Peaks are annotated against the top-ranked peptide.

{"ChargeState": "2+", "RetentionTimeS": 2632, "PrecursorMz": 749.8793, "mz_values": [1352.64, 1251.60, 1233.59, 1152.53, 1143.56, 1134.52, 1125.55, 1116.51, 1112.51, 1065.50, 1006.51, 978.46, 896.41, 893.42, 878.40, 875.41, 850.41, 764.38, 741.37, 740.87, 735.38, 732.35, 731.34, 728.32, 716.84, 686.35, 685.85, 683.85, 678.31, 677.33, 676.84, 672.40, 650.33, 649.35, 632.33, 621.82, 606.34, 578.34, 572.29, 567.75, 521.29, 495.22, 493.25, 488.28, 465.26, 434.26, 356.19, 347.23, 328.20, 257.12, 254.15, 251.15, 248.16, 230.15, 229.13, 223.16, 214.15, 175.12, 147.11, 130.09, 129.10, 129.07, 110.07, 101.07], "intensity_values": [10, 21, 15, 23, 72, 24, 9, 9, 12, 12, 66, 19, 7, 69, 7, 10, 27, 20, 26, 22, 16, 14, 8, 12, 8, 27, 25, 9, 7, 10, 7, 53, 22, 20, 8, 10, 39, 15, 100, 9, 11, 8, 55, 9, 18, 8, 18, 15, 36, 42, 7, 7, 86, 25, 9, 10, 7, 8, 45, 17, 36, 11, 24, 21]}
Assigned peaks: 147.11 y1 +K | 248.16 y2 +T | 347.23 y3 +V | 434.26 y4 +S | 521.29 y5 +S | 649.35 y6 +Q | 764.38 y7 +D | 893.42 y8 +E | 1006.51 y9 +I | 1143.56 y10 +H | 572.29 y10^2+ | 621.82 y11^2+ +V | 650.33 y12^2+ +G | 685.85 y13^2+ +A | 129.07 b2 +GA | 257.12 b4 +AG | 356.19 b5 +V | 493.25 b6 +H | 606.34 b7 +I | 735.38 b8 +E | 850.41 b9 +D | 978.46 b10 +Q | 1065.50 b11 +S | 1152.53 b12 +S | 1251.60 b13 +V | 1352.64 b14 +T | 129.10 y1-H2O | 130.09 y1-NH3 | 230.15 y2-H2O | 632.33 y6-NH3 | 875.41 y8-H2O | 1125.55 y10-H2O | 677.33 y13-NH3^2+ | 1134.52 b12-H2O | 1233.59 b13-H2O | 101.07 a2 | 229.13 a4 | 328.20 a5 | 465.26 a6 | 578.34 a7 | 740.87 prec-H2O^2+ | 223.16 int. HI-CO | 251.15 int. HI | 495.22 int. HIED | 110.07 Imm-H | 686.35 y13^2+ isotope | 741.37 prec-H2O^2+ isotope
Top hit: GAAGVHIEDQSSVTK
Probability: 80%
Other candidates: GAAGVHLEDQSSVTK (15%)
The I/L forms fit the peaks equally well.

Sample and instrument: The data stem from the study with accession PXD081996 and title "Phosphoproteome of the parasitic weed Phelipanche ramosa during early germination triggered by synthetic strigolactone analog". The digest was prepared with trypsin. Tandem mass spectra were obtained on Orbitrap Exploris 240 by means of HCD fragmentation.